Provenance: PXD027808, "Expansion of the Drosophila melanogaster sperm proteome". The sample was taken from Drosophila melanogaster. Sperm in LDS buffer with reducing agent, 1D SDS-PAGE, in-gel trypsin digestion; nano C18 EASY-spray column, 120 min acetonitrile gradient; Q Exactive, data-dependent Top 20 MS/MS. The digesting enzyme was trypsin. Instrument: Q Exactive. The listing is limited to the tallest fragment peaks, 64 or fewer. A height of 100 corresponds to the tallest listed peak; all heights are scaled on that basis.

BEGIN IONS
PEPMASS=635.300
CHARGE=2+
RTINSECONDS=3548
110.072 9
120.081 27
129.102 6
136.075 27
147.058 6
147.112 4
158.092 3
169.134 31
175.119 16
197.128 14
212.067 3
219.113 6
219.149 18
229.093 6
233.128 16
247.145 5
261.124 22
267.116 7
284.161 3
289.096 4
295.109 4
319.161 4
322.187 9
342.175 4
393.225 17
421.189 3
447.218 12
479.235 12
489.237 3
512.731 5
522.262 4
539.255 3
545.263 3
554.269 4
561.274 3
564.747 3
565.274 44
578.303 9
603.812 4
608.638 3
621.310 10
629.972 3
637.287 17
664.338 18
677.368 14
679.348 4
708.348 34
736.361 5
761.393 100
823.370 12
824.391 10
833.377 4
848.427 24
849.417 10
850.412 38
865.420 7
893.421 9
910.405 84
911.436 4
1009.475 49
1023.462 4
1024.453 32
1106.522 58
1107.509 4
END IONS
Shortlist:
  YPVSDSPYWR [99%]
Chemical formula: C60H80N14O17; Calculated mass: 1268.5826 Da; Share of listed intensity explained: 37%; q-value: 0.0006; Observed mass: 1268.585 Da
Annotated peaks: imm. Y (136.08), y1-NH3 (158.09), y1 (175.12), a2 (233.13), b2 (261.12), int PVS (284.16), b3-H2O (342.18), b4 (447.22), y9-NH3 2+ (545.26), y4 (621.31), y5 (708.35), y6 (823.37), y7 (910.41), y8 (1009.48), y9 (1106.52)
Another precursor seems to contribute: NNLHVVM[+15.9949]SM[+15.9949]SPVGDAFR (3+, m/z 635.97): b2 (229.09), y2 (322.19), y3 (393.23), b4 (479.24), y5 (565.27), b5 (578.30), y6 (664.34), b6 (677.37), y7 (761.39), y8 (848.43), b8 (911.44)